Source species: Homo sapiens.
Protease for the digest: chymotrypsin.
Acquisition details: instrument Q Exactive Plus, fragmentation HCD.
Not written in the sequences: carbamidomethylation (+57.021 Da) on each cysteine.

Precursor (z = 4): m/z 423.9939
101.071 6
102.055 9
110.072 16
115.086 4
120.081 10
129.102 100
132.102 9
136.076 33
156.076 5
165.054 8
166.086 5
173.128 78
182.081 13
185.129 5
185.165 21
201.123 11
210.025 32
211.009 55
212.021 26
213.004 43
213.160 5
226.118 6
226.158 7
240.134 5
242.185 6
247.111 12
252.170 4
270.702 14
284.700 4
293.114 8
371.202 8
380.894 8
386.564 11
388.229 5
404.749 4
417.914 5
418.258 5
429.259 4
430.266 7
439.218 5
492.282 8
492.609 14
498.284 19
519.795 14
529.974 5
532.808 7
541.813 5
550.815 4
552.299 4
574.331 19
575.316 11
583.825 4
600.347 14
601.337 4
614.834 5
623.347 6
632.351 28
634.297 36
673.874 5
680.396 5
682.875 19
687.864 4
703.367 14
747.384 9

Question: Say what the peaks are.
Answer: {"101.07": "imm. Q", "102.06": "imm. E", "136.08": "imm. Y", "173.13": "a_2", "182.08": "y_1", "201.12": "b_2", "293.11": "y_2-H2O", "404.75": "y_6²⁺", "430.27": "b_4", "439.22": "y_3", "498.28": "y_12³⁺", "519.80": "y_8²⁺", "552.30": "y_4", "575.32": "y_9-NH3²⁺", "583.83": "y_9²⁺", "623.35": "y_10-H2O²⁺", "632.35": "y_10²⁺", "673.87": "y_11-H2O²⁺", "680.40": "y_5", "682.88": "y_11²⁺"}

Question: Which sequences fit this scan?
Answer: {"SLKTPQTEKKLKEY": "confident"}

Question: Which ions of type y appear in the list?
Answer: y1, y3, y4, y5, y6, y8, y9, y10, y11 and y12.

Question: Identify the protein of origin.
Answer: E3 ubiquitin-protein ligase UBR4 (UBR4, Q5T4S7), residues 3476 to 3489.

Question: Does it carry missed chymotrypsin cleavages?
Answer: No cut occurred after L2 and L11, so the count is 2.

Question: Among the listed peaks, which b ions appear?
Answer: b2 and b4.